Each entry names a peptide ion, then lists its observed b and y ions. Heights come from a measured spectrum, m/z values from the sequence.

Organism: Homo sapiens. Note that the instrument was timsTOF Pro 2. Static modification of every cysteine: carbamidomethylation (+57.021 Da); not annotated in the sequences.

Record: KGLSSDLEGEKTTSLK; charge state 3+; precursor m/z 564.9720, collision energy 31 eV
260.197 -> I=18 "y(2)"
299.208 -> I=9 "b(3)"
339.213 -> I=20 "y(6) 2+"
347.229 -> I=23 "y(3)"
351.195 -> I=6 "b(7) 2+"
386.240 -> I=18 "b(4)"
403.735 -> I=15 "y(7) 2+"
415.716 -> I=13 "b(8) 2+"
432.245 -> I=24 "y(8) 2+"
448.277 -> I=21 "y(4)"
473.272 -> I=19 "b(5)"
496.767 -> I=72 "y(9) 2+"
549.324 -> I=61 "y(5)"
553.309 -> I=26 "y(10) 2+"
572.796 -> I=17 "b(11) 2+"
588.299 -> I=100 "b(6)"
610.822 -> I=4 "y(11) 2+"
623.320 -> I=25 "b(12) 2+"
654.338 -> I=27 "y(12) 2+"
673.844 -> I=16 "b(13) 2+"
677.419 -> I=60 "y(6)"
697.854 -> I=27 "y(13) 2+"
701.383 -> I=45 "b(7)"
717.360 -> I=5 "b(14) 2+"
754.396 -> I=2 "y(14) 2+"
773.902 -> I=22 "b(15) 2+"
782.907 -> I=10 "y(15) 2+"
806.462 -> I=14 "y(7)"
830.425 -> I=18 "b(8)"
863.483 -> I=66 "y(8)"
887.447 -> I=10 "b(9)"
992.526 -> I=19 "y(9)"
1016.490 -> I=10 "b(10)"
1105.610 -> I=7 "y(10)"
1144.584 -> I=4 "b(11)"
1220.637 -> I=21 "y(11)"
1245.632 -> I=5 "b(12)"
1307.669 -> I=2 "y(12)"
1394.701 -> I=2 "y(13)"

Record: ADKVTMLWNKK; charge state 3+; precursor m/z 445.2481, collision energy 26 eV
389.251 -> I=40 "y(3)"
410.231 -> I=52 "y(6) 2+"
414.235 -> I=86 "b(4)"
510.289 -> I=67 "y(8) 2+"
515.282 -> I=16 "b(5)"
575.330 -> I=94 "y(4)"
646.323 -> I=14 "b(6)"
688.414 -> I=43 "y(5)"
920.502 -> I=100 "y(7)"

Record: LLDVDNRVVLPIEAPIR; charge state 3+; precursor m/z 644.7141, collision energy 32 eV
342.202 -> I=84 "b(3)"
385.256 -> I=41 "y(3)"
398.240 -> I=69 "y(7) 2+"
441.271 -> I=15 "b(4)"
454.782 -> I=100 "y(8) 2+"
456.293 -> I=27 "y(4)"
512.793 -> I=50 "b(9) 2+"
585.336 -> I=96 "y(5)"
688.922 -> I=63 "y(12) 2+"
698.420 -> I=60 "y(6)"
746.436 -> I=37 "y(13) 2+"
795.472 -> I=69 "y(7)"
795.970 -> I=32 "y(14) 2+"
853.483 -> I=60 "y(15) 2+"
908.556 -> I=12 "y(8)"
910.025 -> I=26 "y(16) 2+"
925.510 -> I=39 "b(8)"
1007.625 -> I=44 "y(9)"
1024.579 -> I=27 "b(9)"
1106.693 -> I=26 "y(10)"
1137.663 -> I=40 "b(10)"

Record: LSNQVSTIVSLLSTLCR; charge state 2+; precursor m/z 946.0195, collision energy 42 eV
443.225 -> I=15 "b(4)"
448.234 -> I=60 "y(3)"
542.293 -> I=40 "b(5)"
549.281 -> I=100 "y(4)"
629.325 -> I=89 "b(6)"
636.313 -> I=32 "y(5)"
730.373 -> I=78 "b(7)"
749.397 -> I=82 "y(6)"
949.514 -> I=54 "y(8)"
1048.582 -> I=55 "y(9)"
1142.642 -> I=82 "b(11)"
1161.666 -> I=86 "y(10)"
1255.726 -> I=35 "b(12)"
1262.714 -> I=37 "y(11)"
1349.746 -> I=91 "y(12)"
1448.814 -> I=18 "y(13)"

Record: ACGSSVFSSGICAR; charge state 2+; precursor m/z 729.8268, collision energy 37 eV
289.096 -> I=19 "b(3)"
376.129 -> I=42 "b(4)"
406.187 -> I=98 "y(3)"
663.324 -> I=25 "y(6)"
750.356 -> I=100 "y(7)"
897.425 -> I=60 "y(8)"
996.493 -> I=51 "y(9)"
1083.525 -> I=47 "y(10)"
1170.557 -> I=55 "y(11)"
1227.579 -> I=83 "y(12)"

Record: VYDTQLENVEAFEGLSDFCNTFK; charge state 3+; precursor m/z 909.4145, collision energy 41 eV
294.181 -> I=19 "y(2)"
378.166 -> I=52 "b(3)"
395.229 -> I=37 "y(3)"
408.689 -> I=53 "y(6) 2+"
479.214 -> I=37 "b(4)"
509.272 -> I=59 "y(4)"
509.719 -> I=79 "y(8) 2+"
607.272 -> I=54 "b(5)"
669.302 -> I=37 "y(5)"
720.356 -> I=9 "b(6)"
732.827 -> I=80 "y(12) 2+"
768.345 -> I=33 "y(13) 2+"
816.371 -> I=8 "y(6)"
832.867 -> I=39 "y(14) 2+"
849.399 -> I=49 "b(7)"
931.398 -> I=24 "y(7)"
963.442 -> I=8 "b(8)"
1018.430 -> I=100 "y(8)"
1062.510 -> I=44 "b(9)"
1131.514 -> I=35 "y(9)"
1188.535 -> I=57 "y(10)"
1191.553 -> I=28 "b(10)"
1262.590 -> I=31 "b(11)"
1317.578 -> I=55 "y(11)"
1409.658 -> I=9 "b(12)"
1535.683 -> I=9 "y(13)"
1595.722 -> I=9 "b(14)"

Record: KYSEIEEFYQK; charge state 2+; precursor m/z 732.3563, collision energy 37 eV
275.171 -> I=66 "y(2)"
292.166 -> I=37 "b(2)"
438.235 -> I=100 "y(3)"
508.240 -> I=53 "b(4)"
585.303 -> I=87 "y(4)"
621.324 -> I=11 "b(5)"
714.346 -> I=53 "y(5)"
750.367 -> I=33 "b(6)"
843.388 -> I=48 "y(6)"
956.472 -> I=93 "y(7)"
1026.478 -> I=26 "b(8)"
1085.515 -> I=26 "y(8)"
1172.547 -> I=52 "y(9)"
1189.541 -> I=47 "b(9)"
1335.610 -> I=31 "y(10)"

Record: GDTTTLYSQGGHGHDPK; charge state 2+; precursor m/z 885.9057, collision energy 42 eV
496.251 -> I=51 "y(4)"
553.273 -> I=74 "y(5)"
747.353 -> I=98 "y(7)"
752.346 -> I=55 "b(7)"
1182.529 -> I=100 "y(11)"
1527.646 -> I=21 "b(15)"

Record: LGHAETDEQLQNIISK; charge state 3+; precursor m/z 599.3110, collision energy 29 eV
234.145 -> I=21 "y(2)"
347.229 -> I=28 "y(3)"
362.667 -> I=44 "b(7) 2+"
379.209 -> I=44 "b(4)"
408.253 -> I=100 "y(7) 2+"
427.188 -> I=29 "b(8) 2+"
460.313 -> I=24 "y(4)"
491.217 -> I=41 "b(9) 2+"
508.251 -> I=34 "b(5)"
574.356 -> I=40 "y(5)"
609.299 -> I=11 "b(6)"
611.789 -> I=23 "b(11) 2+"
702.414 -> I=87 "y(6)"
724.326 -> I=86 "b(7)"
725.352 -> I=53 "b(13) 2+"
815.499 -> I=100 "y(7)"
825.410 -> I=22 "b(15) 2+"
853.369 -> I=50 "b(8)"
943.557 -> I=56 "y(8)"
981.427 -> I=86 "b(9)"
1094.511 -> I=10 "b(10)"
1336.613 -> I=10 "b(12)"

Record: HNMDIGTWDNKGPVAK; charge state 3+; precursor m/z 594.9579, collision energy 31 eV
252.109 -> I=48 "b(2)"
383.150 -> I=31 "b(3)"
471.293 -> I=21 "y(5)"
498.177 -> I=77 "b(4)"
586.807 -> I=100 "y(11) 2+"
599.388 -> I=20 "y(6)"
611.261 -> I=21 "b(5)"
643.349 -> I=26 "y(12) 2+"
668.282 -> I=9 "b(6)"
685.301 -> I=27 "b(12) 2+"
713.430 -> I=46 "y(7)"
769.330 -> I=79 "b(7)"
783.362 -> I=21 "b(14) 2+"
828.457 -> I=67 "y(8)"
955.409 -> I=32 "b(8)"
1014.537 -> I=10 "y(9)"
1070.436 -> I=24 "b(9)"
1172.606 -> I=53 "y(11)"
1184.479 -> I=54 "b(10)"